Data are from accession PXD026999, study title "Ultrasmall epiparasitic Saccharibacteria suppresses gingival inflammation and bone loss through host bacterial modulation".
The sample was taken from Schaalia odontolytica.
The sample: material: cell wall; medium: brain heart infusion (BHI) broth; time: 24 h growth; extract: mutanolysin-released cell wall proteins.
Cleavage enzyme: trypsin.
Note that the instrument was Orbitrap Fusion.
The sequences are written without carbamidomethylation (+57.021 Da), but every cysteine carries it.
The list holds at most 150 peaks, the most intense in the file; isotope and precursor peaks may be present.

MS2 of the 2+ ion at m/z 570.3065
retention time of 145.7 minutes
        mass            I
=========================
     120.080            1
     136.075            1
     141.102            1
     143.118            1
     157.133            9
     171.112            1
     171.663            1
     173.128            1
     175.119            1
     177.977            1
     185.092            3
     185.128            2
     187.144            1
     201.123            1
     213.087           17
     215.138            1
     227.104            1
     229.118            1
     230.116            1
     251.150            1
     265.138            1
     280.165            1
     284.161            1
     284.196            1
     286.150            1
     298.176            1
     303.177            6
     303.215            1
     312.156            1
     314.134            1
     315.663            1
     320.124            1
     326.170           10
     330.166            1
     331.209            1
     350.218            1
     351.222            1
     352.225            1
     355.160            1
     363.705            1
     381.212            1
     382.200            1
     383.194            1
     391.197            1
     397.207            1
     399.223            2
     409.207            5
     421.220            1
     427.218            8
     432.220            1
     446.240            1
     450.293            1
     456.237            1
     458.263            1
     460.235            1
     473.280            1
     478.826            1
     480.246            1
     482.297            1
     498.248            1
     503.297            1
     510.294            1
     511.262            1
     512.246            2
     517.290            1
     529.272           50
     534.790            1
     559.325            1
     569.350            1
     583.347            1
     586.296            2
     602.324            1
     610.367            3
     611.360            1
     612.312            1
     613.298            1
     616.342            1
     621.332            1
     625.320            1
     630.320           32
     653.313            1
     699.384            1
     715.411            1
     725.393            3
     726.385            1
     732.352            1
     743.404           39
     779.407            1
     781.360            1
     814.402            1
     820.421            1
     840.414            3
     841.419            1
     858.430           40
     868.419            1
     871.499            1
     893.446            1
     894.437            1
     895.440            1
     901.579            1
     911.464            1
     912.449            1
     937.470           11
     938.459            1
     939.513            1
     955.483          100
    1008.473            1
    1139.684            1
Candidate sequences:
1. ALPDLTPEQR	99%
PTMs: none; Chemical formula: C49H82N14O17; Calculated monoisotopic mass: 1138.5982 Da; Bonds covered: 9 of 9; Residues whose order the peaks leave open: none
Ions assigned:
mz,ion
157.13,a2
175.12,y1
185.09,internal PD-CO
185.13,b2
187.14,internal LT-CO
201.12,internal DL-CO
213.09,internal PD
215.14,internal LT
227.10,internal PE
229.12,internal DL
286.15,y2-NH3
303.18,y2
312.16,internal DLT-H2O
315.66,y5²⁺
326.17,internal LPD
330.17,internal DLT
355.16,internal PEQ
397.21,b4
427.22,internal PDLT
432.22,y3
482.30,a5
510.29,b5
511.26,y4-H2O
512.25,y4-NH3
529.27,y4
534.79,y9²⁺
612.31,y5-H2O
613.30,y5-NH3
630.32,y5
653.31,internal PDLTPE
725.39,y6-H2O
743.40,y6
840.41,y7-H2O
841.42,y7-H2O 13C
858.43,y7
937.47,y8-H2O
938.46,y8-NH3
955.48,y8